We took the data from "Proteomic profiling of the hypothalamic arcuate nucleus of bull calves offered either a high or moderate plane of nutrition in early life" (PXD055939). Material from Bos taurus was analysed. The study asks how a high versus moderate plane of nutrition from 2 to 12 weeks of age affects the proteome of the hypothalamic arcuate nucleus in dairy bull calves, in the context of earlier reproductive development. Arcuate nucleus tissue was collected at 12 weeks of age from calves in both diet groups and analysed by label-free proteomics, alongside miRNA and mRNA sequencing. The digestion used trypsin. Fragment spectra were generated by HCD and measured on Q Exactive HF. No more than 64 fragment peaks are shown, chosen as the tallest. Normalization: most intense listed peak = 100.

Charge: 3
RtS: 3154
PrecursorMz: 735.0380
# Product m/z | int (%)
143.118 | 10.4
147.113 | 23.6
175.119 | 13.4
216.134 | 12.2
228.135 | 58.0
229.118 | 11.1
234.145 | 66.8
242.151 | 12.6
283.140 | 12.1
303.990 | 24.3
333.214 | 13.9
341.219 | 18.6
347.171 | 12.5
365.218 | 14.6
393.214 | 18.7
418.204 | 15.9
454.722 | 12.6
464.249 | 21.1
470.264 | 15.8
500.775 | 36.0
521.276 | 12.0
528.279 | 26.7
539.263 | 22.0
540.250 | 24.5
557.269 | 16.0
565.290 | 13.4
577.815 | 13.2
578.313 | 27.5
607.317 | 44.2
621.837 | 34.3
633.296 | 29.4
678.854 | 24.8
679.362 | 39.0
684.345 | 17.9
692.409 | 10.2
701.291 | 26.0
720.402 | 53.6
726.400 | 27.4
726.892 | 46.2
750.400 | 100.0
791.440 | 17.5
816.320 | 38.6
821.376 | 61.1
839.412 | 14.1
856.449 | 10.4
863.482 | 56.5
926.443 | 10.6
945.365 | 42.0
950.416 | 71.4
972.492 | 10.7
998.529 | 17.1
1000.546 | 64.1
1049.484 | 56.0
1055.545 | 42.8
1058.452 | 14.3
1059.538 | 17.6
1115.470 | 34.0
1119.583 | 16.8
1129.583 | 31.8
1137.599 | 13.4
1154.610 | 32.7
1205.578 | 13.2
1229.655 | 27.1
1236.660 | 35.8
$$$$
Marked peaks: 950.416 y9, 821.376 y8, 228.135 int(AGV), 1049.484 y10, 1055.545 b12, 1236.660 b14-17, 1154.610 b13, 633.296 y6, 528.279 b6, 464.249 b10(2+), 998.529 b11, 418.204 y4, 175.119 y1, 1137.599 b13-17, 1205.578 y12, 577.815 b13(2+), 347.171 y3, 856.449 b9
Proposed peptides:
#1 KAEGAALTNAAGVVESTSQAGDR, confident
Modifications: none; Formula: C89H151N29O36; Monoisotopic mass: 2202.0877 Da; Intensity explained: 31%; Cleavages seen: 12 of 22; Protein's organism: Bos taurus; Precursor neutral mass: 2202.092 Da; Order not fixed by the main ion series: K1-A6, L7-N9, S16-T17, S18-Q19, G21-D22